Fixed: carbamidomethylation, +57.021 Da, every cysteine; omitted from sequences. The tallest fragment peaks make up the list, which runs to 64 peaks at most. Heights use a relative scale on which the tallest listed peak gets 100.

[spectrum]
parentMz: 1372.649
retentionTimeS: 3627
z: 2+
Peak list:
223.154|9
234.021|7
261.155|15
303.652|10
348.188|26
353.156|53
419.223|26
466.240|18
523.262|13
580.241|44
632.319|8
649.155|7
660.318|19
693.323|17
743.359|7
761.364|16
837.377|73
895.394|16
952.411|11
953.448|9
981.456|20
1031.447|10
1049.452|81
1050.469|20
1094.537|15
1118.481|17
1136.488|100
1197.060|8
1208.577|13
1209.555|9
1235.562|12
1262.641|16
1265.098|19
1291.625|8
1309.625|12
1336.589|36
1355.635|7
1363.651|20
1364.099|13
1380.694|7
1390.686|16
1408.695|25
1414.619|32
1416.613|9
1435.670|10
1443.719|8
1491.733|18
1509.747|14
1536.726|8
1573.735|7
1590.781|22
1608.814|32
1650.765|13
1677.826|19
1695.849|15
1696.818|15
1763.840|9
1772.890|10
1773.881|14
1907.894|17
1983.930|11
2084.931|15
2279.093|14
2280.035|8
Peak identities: none
Proposed peptide: no confident match

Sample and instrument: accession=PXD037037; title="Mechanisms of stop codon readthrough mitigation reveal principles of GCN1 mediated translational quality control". Species listed for the study: Caenorhabditis elegans and Homo sapiens. The enzyme used for digestion was trypsin. Spectra from Q Exactive HF, fragmentation method HCD.